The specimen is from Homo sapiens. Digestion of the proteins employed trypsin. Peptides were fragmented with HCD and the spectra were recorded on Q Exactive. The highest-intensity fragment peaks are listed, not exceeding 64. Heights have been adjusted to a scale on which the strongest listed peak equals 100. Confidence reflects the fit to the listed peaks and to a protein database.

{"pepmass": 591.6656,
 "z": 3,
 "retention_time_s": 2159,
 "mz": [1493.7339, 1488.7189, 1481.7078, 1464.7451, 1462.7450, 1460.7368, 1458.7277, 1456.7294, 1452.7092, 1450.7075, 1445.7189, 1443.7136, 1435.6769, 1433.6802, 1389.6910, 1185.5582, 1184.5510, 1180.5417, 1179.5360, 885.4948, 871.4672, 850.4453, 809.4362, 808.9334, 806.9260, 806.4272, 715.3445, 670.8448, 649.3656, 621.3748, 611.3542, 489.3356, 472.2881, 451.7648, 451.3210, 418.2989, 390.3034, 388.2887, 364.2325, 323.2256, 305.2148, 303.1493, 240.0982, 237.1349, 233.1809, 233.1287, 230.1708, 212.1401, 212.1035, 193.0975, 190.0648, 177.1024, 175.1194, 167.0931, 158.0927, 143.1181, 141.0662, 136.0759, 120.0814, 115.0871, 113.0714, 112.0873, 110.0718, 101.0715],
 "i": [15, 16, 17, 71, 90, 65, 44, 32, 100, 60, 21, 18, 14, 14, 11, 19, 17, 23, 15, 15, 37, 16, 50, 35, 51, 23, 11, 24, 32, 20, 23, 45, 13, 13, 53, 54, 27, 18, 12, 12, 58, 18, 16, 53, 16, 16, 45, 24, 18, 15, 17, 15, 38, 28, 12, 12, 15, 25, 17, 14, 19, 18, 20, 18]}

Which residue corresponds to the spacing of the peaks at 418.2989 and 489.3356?
Taking the difference yields 71.0367, in agreement with alanine (A), residue mass 71.0371.

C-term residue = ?
Lysine (K)

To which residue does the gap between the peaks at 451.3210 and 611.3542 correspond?
Measured gap 160.0332 versus residue mass 160.0306: a match to cysteine (C) with carbamidomethylation.

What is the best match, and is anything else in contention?
(+304.21)-IAC(+57.02)PRPYC(+57.02)K(+304.21) [almost certain, 99%]

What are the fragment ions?
immonium R-NH3 112.0873, immonium Y 136.0759, cleaved tag 305.2148, a1 390.3034, b1 418.2989, y1 451.3210, b5^2+ 451.7648, b2 489.3356, y2 611.3542, a3 621.3748, b3 649.3656, y4 871.4672, b5-NH3 885.4948

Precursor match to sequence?
Error in ppm: +1.5 (calculated m/z 591.6647).

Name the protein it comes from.
Type 1 phosphatidylinositol 4,5-bisphosphate 4-phosphatase (PIP4P1, Q86T03), residues 140 to 148.

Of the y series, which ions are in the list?
y1, y2 and y4.